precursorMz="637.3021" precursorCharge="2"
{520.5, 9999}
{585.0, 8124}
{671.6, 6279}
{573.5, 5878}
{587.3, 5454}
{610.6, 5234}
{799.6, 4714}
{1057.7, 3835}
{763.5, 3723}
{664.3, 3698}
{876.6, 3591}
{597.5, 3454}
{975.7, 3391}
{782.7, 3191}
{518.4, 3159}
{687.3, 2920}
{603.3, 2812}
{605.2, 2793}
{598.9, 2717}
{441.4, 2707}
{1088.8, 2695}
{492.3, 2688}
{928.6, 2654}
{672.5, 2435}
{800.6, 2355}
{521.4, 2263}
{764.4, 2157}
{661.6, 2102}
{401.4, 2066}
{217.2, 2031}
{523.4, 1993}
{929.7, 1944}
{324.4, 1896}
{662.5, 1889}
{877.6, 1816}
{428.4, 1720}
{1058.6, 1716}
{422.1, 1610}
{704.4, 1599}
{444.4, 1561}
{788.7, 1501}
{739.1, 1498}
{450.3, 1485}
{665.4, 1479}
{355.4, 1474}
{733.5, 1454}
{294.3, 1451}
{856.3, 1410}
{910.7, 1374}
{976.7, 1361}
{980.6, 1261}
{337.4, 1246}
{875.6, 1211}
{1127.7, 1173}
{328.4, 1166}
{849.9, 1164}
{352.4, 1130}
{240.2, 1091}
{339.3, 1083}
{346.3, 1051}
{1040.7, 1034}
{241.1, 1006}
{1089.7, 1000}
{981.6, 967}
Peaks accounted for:
- 294.3: y2 +FK
- 441.4: y3 +F
- 671.6: y5 +TE
- 799.6: y6 +K
- 928.6: y7 +E
- 1057.7: y8 +E
- 217.2: b2 +SE
- 346.3: b3 +E
- 603.3: b5 +EK
- 704.4: b6 +T
- 980.6: b8 +EF
- 1127.7: b9 +F
- 687.3: b6-NH3
- 672.5: y5 M+1
- 800.6: y6 M+1
- 929.7: y7 M+1
- 981.6: b8 M+1
- 1058.6: y8 M+1
Sequence: SEEEKTEFFK - near certain, 99%
Formula: C57H84N12O21; Theoretical neutral mass: 1272.5874 Da; Mass error: +1.8 ppm; Backbone bonds with an ion: 8 of 9; Protein's organism: Homo sapiens; Measured neutral mass: 1272.590 Da

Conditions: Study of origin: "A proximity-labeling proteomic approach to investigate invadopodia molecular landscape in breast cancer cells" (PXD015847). The sample analysed here came from Homo sapiens. Sample conditions: strain: MDA-MB-231; material: cells; extract: avidin pulldown of biotinylated proteins. Cleaved with trypsin. Mass spectrometer: LTQ Orbitrap Velos. MS2 resolution: low (0.5 m/z tolerance).